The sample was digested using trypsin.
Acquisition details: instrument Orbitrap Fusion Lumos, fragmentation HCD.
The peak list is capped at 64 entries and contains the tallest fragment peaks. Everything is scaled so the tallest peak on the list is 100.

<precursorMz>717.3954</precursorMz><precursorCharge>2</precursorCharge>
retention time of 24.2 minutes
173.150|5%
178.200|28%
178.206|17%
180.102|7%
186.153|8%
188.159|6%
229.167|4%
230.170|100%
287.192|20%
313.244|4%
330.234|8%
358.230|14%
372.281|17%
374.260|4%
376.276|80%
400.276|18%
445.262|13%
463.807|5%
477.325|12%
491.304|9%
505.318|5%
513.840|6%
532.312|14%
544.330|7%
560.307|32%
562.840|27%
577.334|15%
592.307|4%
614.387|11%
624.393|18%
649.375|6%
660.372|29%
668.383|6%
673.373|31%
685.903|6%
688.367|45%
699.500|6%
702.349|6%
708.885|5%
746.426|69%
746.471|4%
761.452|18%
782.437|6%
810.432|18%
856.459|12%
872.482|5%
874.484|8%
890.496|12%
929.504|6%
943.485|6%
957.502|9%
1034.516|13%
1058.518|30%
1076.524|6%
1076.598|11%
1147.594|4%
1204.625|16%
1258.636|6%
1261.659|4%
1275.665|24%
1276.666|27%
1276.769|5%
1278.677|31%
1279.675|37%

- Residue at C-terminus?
  The residue is lysine (K).

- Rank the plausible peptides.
  (+229.16)-GLC(+57.02)QPASDK(+229.16)
Assignment confidence: 0.99

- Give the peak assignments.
  y1 376.28
y2 491.30
y4 649.38
y5 746.43
y6 874.48
y7 1034.52
y8 1147.59
b1 287.19
b2 400.28
b3 560.31
b4 688.37
b6 856.46
b7 943.49
b8 1058.52
a2 372.28
a3 532.31
a4 660.37
precursor-NH3++ 708.89
cleaved tag 230.17

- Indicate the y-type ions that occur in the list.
  y1, y2, y4, y5, y6, y7 and y8.

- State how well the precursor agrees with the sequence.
  By calculation the m/z is 717.3948, which means an error of +0.9 ppm.

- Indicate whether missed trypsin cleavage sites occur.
  The peptide contains none.